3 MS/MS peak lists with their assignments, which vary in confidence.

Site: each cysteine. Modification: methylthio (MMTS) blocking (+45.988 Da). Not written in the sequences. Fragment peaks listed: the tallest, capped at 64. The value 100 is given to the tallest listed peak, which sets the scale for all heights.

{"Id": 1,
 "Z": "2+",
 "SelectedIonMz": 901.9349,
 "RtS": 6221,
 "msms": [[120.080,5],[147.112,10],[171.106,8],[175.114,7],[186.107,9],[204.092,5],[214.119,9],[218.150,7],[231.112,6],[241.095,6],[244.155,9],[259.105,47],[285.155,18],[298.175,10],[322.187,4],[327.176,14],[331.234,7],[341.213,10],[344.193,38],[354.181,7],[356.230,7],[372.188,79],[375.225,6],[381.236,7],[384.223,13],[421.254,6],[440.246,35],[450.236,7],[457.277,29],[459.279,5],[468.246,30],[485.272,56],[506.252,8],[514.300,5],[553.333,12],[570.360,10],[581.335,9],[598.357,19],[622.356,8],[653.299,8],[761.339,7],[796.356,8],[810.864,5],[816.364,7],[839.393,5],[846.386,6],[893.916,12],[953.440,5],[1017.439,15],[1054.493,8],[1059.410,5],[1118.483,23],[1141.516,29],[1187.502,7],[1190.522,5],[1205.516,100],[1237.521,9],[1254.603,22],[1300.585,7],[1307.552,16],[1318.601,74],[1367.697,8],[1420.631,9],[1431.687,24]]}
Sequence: GSNLLISTNSYMM[+15.9949]DLK
Conf.: 0.60
Could also be: GSNLLISTNSYM[+15.9949]MDLK [0.40]
Localization is not certain.
Neutral mass: 1801.855 Da
Fragment ions (first sequence): 147.112 y1, 375.225 y3, 653.299 y5, 816.364 y6, 1017.439 y8, 1118.483 y9, 1205.516 y10, 1318.601 y11, 1431.687 y12, 259.105 b3, 372.188 b4, 485.272 b5, 598.357 b6, 839.393 y7-CH4SO, 953.440 y8-CH4SO, 1054.493 y9-CH4SO, 1141.516 y10-CH4SO, 1187.502 y10-H2O, 1254.603 y11-CH4SO, 1300.585 y11-H2O, 1367.697 y12-CH4SO, 241.095 b3-H2O, 354.181 b4-H2O, 468.246 b5-NH3, 581.335 b6-NH3, 231.112 a3, 344.193 a4, 457.277 a5, 570.360 a6

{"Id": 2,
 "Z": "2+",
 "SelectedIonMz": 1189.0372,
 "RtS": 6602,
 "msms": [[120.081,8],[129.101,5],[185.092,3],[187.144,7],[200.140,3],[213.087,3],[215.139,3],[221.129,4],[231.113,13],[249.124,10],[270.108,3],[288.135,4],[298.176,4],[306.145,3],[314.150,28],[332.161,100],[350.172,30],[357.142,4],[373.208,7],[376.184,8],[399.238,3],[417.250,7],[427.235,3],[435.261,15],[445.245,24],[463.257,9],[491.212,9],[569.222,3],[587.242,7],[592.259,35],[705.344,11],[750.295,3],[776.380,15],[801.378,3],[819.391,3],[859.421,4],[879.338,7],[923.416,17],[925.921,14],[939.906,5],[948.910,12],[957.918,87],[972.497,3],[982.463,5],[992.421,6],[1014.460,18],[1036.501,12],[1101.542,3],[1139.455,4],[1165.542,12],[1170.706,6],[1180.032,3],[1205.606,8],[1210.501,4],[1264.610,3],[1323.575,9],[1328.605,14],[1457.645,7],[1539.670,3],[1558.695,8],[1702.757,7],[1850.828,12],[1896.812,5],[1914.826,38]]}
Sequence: FTTLPDGSTEYEIM[+15.9949]AITDNDK
Conf.: 0.99
Could also be: n/a
Share of listed intensity explained: 84%
Neutral mass: 2376.060 Da
Fragment ions: 376.184 y3, 491.212 y4, 592.259 y5, 705.344 y6, 776.380 y7, 923.416 y8, 1036.501 y9, 1165.542 y10, 1328.605 y11, 1457.645 y12, 1558.695 y13, 1702.757 y15, 1914.826 y17, 957.918 y17++, 1014.460 y18++, 249.124 b2, 350.172 b3, 463.257 b4, 819.391 b8, 129.101 y1-H2O, 859.421 y8-CH4SO, 972.497 y9-CH4SO, 1101.542 y10-CH4SO, 1264.610 y11-CH4SO, 1850.828 y17-CH4SO, 1896.812 y17-H2O, 925.921 y17-CH4SO++, 948.910 y17-H2O++, 982.463 y18-CH4SO++, 231.113 b2-H2O, 332.161 b3-H2O, 445.245 b4-H2O, 801.378 b8-H2O, 1323.575 b12-H2O, 221.129 a2, 435.261 a4, 1180.032 p-H2O++, 185.092 int. PD-CO, 187.144 int. TL-CO, 213.087 int. PD, 215.139 int. TL, 270.108 int. PDG, 357.142 int. PDGS, 120.081 immonium F

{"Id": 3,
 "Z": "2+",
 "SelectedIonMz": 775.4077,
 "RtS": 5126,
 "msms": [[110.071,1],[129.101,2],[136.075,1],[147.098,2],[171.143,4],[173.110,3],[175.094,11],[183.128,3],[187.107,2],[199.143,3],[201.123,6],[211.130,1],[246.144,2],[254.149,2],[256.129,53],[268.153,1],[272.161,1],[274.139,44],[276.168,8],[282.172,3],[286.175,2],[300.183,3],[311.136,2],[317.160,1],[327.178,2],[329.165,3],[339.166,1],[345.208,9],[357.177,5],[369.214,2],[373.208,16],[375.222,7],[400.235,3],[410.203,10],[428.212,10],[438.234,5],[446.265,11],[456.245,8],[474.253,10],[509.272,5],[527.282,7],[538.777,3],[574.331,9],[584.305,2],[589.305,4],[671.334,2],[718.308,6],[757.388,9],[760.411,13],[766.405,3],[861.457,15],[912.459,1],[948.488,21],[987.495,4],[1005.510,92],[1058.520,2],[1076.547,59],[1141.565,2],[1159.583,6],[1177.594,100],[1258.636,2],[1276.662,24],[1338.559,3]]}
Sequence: SSVVTAGSTWQAVTR
Conf.: 0.90
Could also be: n/a
Share of listed intensity explained: 79%
Neutral mass: 1548.801 Da
Fragment ions: 276.168 y2, 574.331 y5, 760.411 y6, 861.457 y7, 948.488 y8, 1005.510 y9, 1076.547 y10, 538.777 y10++, 1177.594 y11, 589.305 y11++, 1276.662 y12, 274.139 b3, 373.208 b4, 474.253 b5, 987.495 y9-H2O, 1159.583 y11-H2O, 256.129 b3-H2O, 456.245 b5-H2O, 527.282 b6-H2O, 584.305 b7-H2O, 671.334 b8-H2O, 246.144 a3, 187.107 int. SV, 199.143 int. VV, 201.123 int. VT, 254.149 int. VTA-H2O, 272.161 int. VTA, 286.175 int. SVV

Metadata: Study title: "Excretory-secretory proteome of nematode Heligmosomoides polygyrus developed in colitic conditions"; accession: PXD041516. Sampled organism(s): Heligmosomoides polygyrus bakeri. For digestion, trypsin was used. For these measurements the instrument was LTQ Orbitrap Elite.